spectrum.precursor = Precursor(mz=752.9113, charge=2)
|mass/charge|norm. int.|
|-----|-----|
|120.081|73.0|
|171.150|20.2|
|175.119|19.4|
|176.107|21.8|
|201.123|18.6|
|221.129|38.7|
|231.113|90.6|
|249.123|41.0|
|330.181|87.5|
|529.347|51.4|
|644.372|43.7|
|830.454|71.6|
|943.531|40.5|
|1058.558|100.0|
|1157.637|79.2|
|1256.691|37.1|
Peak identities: 120.08: immonium F; 175.12: y1; 201.12: internal TV; 221.13: a2; 231.11: b2-H2O; 249.12: b2; 330.18: b3-H2O; 529.35: y5; 644.37: y6; 830.45: y7; 943.53: y8; 1058.56: y9; 1157.64: y10; 1256.69: y11
Best hit: FTVVDLWDAAVIR
Probability: 0.99
Lower-ranked matches: none found
PTMs: none
Elemental formula: C71H109N17O19
Calculated monoisotopic mass: 1503.8086 Da
Error: -0.3 ppm
Explained intensity: 95%
Bonds covered: 8 of 12
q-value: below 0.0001

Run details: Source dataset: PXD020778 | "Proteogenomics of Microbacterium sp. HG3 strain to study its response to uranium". The sample was sourced from Microbacterium sp. Recorded for this sample: strain: HG3. The protease used was trypsin. The data come from Q Exactive HF.